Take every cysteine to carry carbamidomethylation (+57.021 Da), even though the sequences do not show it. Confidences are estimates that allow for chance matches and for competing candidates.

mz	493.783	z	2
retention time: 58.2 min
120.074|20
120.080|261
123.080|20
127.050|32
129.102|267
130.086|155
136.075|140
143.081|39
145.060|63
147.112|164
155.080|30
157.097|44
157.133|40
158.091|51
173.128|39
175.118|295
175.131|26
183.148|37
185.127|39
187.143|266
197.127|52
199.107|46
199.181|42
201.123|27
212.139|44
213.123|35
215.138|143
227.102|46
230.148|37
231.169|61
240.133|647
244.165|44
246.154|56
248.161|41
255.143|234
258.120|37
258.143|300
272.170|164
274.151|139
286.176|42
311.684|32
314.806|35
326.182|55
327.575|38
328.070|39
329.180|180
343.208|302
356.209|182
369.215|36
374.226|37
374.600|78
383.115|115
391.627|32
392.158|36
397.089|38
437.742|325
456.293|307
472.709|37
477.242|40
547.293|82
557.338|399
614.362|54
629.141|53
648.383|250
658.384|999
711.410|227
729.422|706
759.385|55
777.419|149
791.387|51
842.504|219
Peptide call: (carb)-TLATTLAPR (99%)
Theoretical neutral mass: 985.5556 Da
Neutral mass: 985.551 Da
Order not fixed by the main ion series: none
Matched peaks: b1 = 145.06, int. LA-CO = 157.13, y1-NH3 = 158.09, y1 = 175.12, int. LA = 185.13, int. TL-CO = 187.14, int. TL-H2O = 197.13, int. TL = 215.14, a2 = 230.15, b2-H2O = 240.13, y2-NH3 = 255.14, b2 = 258.14, y2 = 272.17, int. LAT = 286.18, y3-NH3 = 326.18, b3 = 329.18, y3 = 343.21, y7-H2O++ = 356.21, y4 = 456.29, y5 = 557.34, y6 = 658.38, y7-H2O = 711.41, y7 = 729.42, y8 = 842.50

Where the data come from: Origin (species): Homo sapiens. Experimental condition: run type: fraction series; strain: HEK293; material: cells; dose: 1 mg peptide; fraction: 04. Protease: trypsin. Fragmentation mode: HCD.